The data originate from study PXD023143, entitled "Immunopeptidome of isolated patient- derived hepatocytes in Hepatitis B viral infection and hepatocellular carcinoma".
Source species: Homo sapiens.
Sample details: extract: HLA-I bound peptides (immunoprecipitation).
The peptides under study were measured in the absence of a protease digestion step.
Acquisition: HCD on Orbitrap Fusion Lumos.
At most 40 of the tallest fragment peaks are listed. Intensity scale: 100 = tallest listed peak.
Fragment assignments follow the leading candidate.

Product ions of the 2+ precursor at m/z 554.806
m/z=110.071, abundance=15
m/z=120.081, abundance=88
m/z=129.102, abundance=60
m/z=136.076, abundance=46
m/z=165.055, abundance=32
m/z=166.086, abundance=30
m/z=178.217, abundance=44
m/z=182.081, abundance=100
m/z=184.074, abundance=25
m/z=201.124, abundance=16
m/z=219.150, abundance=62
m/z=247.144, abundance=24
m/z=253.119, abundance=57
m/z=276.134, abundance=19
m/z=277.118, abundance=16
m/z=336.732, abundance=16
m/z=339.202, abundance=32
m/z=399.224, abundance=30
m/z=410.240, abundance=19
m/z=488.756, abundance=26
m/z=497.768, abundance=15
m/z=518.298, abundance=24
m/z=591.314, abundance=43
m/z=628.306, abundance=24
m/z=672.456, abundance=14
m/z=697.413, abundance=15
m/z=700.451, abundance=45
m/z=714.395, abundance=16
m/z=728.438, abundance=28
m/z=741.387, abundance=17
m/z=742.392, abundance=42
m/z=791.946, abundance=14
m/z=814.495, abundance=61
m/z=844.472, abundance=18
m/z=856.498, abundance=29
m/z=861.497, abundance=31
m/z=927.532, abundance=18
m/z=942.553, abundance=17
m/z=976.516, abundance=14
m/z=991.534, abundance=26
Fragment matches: y1 at 182.081, y2 at 253.119, y5 at 591.314, b4 at 518.298, b6 at 728.438, b7 at 856.498, b8 at 927.532, int(PLQ) at 339.202, int(PLQA) at 410.240, imm F at 120.081, imm Y at 136.076
Interpretation: FKLEPLQAY (very high, 98%)
Formula: C54H81N11O14
Cleavages seen: 4 of 8
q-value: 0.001
From protein: GDP-fucose protein O-fucosyltransferase 1 (POFUT1, Q9H488)
Position in protein: 91-99
Protein's organism: Homo sapiens
Residues whose order the peaks leave open: F1-E4, P5-L6